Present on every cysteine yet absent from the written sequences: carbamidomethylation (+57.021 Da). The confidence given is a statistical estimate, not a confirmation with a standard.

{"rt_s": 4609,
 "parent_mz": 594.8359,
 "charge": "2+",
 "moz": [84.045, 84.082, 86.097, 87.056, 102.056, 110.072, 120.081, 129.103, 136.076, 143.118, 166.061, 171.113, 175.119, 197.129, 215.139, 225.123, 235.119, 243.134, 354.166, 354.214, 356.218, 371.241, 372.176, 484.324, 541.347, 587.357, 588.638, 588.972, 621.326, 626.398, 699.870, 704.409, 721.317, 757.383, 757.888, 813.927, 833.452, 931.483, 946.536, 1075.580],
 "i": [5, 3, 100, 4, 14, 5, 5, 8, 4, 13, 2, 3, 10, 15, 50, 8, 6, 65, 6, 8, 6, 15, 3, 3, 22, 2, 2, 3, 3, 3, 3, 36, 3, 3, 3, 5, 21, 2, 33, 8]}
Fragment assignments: 84.045: immonium E-H2O, 86.097: immonium L/I, 102.056: immonium E, 136.076: immonium Y, 143.118: internal GL-CO, 171.113: internal GL, 175.119: y1, 197.129: internal PV, 215.139: a2, 225.123: b2-H2O, 243.134: b2, 354.166: internal ELE-H2O, 354.214: y3-NH3, 356.218: b3, 371.241: y3, 372.176: internal ELE, 484.324: y4, 541.347: y5, 704.409: y6, 833.452: y7, 946.536: y8, 1075.580: y9
Candidate sequences:
- IELEYGLPVR | 50%
- IELEYGIPVR | 50%
The sequence fits with Ile and with Leu.
Neutral mass: 1187.657 Da

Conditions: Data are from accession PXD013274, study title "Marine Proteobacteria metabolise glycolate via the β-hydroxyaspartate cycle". Sample species: Paracoccus denitrificans PD1222. Experimental condition: strain: PD1222; material: cells; time: mid-exponential phase; extract: SDS lysate, tryptic peptides (SP3). Digestion was done with trypsin. Tandem mass spectra were obtained on Q Exactive.